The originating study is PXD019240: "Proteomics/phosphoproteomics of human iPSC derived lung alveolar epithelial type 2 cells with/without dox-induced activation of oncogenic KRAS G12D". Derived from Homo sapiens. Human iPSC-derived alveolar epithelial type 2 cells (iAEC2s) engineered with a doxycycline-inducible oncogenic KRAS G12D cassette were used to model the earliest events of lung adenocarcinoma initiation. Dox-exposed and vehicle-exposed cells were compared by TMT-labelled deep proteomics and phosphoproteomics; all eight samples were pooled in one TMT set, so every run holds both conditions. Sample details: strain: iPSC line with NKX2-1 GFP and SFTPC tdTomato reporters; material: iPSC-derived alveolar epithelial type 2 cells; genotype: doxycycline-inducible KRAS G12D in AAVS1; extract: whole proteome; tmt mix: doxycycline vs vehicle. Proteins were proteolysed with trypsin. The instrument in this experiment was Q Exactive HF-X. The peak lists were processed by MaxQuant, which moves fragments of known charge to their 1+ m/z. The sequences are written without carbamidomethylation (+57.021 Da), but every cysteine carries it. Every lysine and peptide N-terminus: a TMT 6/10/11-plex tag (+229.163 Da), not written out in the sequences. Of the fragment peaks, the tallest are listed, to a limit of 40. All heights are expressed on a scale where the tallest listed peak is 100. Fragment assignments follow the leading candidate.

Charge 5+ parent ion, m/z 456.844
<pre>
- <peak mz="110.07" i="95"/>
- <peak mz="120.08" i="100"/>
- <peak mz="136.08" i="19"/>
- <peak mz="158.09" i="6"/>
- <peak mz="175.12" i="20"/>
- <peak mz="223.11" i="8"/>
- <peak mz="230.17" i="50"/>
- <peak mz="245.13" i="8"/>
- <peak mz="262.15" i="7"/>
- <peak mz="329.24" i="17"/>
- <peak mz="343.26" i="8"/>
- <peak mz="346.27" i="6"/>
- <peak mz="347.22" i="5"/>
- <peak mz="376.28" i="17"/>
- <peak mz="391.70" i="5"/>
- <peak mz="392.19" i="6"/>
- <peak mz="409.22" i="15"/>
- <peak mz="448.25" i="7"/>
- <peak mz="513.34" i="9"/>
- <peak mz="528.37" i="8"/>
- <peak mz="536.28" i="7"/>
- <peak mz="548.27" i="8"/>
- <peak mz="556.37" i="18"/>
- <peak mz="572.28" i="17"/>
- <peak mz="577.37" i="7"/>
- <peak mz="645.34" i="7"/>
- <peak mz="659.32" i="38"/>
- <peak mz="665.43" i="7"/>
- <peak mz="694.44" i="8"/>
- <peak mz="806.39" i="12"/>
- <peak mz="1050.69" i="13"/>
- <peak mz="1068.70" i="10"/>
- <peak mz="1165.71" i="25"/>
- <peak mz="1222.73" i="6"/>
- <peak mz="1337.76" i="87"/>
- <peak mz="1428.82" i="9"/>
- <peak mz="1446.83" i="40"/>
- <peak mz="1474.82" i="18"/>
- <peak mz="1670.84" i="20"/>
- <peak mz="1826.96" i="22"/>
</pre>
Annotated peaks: 175.12 = y1 +R; 262.15 = y2 +S; 409.22 = y3 +F; 572.28 = y4 +Y; 659.32 = y5 +S; 806.39 = y6 +F; 329.24 = b1 +V; 556.37 = b3 +QV; 347.22 = b4²⁺ +H; 1050.69 = b5 +K; 1165.71 = b6 +N(deam); 1222.73 = b7 +G; 1337.76 = b8 +D; 1474.82 = b9 +H; 158.09 = y1-NH3; 245.13 = y2-NH3; 392.19 = y3-NH3; 528.37 = a3; 1446.83 = a9; 645.34 = int(KN(deam)GD); 110.07 = imm(H); 120.08 = imm(F); 136.08 = imm(Y); 230.17 = cleaved tag
Potential peptides: {"VQVHKN(deam)GDHFSYFSR": "95%"}
Molecular formula: C98[13C]8H156N26[15N]2O28
Calculated monoisotopic mass: 2279.1853 Da
Bonds covered: 13 of 14
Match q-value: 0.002
Residues the ladder does not order: Q2-V3